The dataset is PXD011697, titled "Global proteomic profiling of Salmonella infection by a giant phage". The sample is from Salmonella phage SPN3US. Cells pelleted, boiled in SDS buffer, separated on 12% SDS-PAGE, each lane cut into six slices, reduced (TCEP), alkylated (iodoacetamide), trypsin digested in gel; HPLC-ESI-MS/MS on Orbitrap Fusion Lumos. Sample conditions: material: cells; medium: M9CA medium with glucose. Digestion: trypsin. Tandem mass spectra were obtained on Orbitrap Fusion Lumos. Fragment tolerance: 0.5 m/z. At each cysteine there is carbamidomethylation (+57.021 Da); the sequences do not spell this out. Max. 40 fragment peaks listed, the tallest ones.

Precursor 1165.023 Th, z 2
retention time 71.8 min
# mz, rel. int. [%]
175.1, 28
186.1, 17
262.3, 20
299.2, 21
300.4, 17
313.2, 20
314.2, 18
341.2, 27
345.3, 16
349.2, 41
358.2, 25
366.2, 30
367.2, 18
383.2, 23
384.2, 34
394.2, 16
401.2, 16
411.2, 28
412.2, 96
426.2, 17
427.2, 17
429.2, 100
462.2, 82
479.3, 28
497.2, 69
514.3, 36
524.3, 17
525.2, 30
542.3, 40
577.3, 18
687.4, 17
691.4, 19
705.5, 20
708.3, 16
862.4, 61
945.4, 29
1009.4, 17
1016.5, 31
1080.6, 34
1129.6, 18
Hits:
1. N[Deamidated]GANAIYSGASEIAM[Oxidation]GNNDLSSR - 95%
Molecular formula: C93H149N29O39S
Monoisotopic mass: 2328.0288 Da
Share of listed intensity explained: 63%
Bond coverage: 12 of 22
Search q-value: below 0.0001
Peaks accounted for: 175.1 (y1); 262.3 (y2); 341.2 (b4-NH3); 349.2 (y3); 358.2 (b4); 401.2 (a5); 411.2 (b5-H2O); 412.2 (b5-NH3); 429.2 (b5); 462.2 (y4); 514.3 (a6); 524.3 (b6-H2O); 525.2 (b6-NH3); 542.3 (b6); 577.3 (y5); 687.4 (b7-H2O); 691.4 (y6); 705.5 (b7 or y13++); 862.4 (y8); 1009.4 (y9); 1080.6 (y10)